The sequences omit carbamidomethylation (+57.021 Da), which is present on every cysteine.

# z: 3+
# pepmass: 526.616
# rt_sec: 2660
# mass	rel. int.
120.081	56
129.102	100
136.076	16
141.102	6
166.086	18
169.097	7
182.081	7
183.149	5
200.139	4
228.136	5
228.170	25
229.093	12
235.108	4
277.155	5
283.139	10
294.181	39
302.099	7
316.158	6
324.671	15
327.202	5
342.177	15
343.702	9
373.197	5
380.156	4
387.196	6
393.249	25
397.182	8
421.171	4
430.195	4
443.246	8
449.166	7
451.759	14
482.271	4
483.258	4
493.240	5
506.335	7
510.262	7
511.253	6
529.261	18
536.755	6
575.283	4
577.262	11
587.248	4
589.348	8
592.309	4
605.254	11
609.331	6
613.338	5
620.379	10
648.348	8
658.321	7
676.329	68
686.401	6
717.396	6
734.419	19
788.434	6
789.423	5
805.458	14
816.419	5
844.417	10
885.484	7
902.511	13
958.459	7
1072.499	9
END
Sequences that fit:
1. VKGEDFPANNIVKF: 98%
Mods: none
Molecular formula: C73H112N18O21
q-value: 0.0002
Source protein: Translocon-associated protein subunit alpha (SSR1, P43307)
Observed mass: 1576.826 Da
Order not shown by the fragments: V1-K2, G3-D5
Identified fragments:
Imm-F: 120.081
internal PA-28: 141.102
y1: 166.086
internal PA: 169.097
internal NI-28: 200.139
internal NI: 228.136
b2: 228.170
internal NN: 229.093
y2-17: 277.155
internal PAN: 283.139
y2: 294.181
internal GED: 302.099
internal NIV: 327.202
internal NNI: 342.177
b7^2: 387.196
y3: 393.249
internal PANN: 397.182
internal KGED: 430.195
y8-17^2: 443.246
internal GEDF: 449.166
y8^2: 451.759
y4: 506.335
b5-18: 511.253
b5: 529.261
b10^2: 536.755
internal PANNIV: 609.331
y5: 620.379
b6-18: 658.321
b6: 676.329
y6-17: 717.396
y6: 734.419
y7-17: 788.434
parent^2: 789.423
y7: 805.458
a8: 816.419
b8: 844.417
y8-17: 885.484
y8: 902.511
b9: 958.459
b10: 1072.499

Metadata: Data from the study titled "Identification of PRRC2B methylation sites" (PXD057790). This one is from Homo sapiens. Sample conditions: strain: HEK 293T; extract: chymotrypsin digest. Cleaved with chymotrypsin. Note that the data were acquired on Q Exactive with HCD fragmentation.